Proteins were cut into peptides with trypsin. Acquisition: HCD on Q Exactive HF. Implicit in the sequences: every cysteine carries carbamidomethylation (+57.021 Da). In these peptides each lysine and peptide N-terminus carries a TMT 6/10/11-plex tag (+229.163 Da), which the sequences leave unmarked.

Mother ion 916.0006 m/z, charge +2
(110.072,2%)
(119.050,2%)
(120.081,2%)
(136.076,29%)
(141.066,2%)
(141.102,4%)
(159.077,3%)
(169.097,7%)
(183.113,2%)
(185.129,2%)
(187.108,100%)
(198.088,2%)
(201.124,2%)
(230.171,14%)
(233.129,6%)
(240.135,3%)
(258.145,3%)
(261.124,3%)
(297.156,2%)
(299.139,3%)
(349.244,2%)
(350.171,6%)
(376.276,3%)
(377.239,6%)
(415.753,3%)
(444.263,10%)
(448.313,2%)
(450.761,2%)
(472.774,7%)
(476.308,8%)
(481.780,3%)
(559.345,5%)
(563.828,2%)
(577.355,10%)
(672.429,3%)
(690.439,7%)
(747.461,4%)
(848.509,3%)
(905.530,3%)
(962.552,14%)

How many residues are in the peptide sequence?
Number of residues: 16.

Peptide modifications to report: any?
No, there is none to report.

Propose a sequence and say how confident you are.
FVTIGTGGVTGVYYPA
Probability correct: 0.99

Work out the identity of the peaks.
187.108: y2; 350.171: y3; 377.239: b1; 476.308: b2; 577.355: b3; 690.439: b4; 747.461: b5; 848.509: b6; 905.530: b7; 962.552: b8; 169.097: y2-H2O; 559.345: b3-H2O; 672.429: b4-H2O; 349.244: a1; 448.313: a2; 141.066: int GT-H2O; 159.077: int GT; 183.113: int VT-H2O; 201.124: int VT; 233.129: int YP-CO; 240.135: int GVT-H2O; 258.145: int GVT; 261.124: int YP; 120.081: imm F; 136.076: imm Y; 230.171: cleaved tag

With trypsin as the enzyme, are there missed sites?
No.

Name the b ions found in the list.
b1, b2, b3, b4, b5, b6, b7 and b8.

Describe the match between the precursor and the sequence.
Calc. m/z 915.9956, error +5.5 ppm.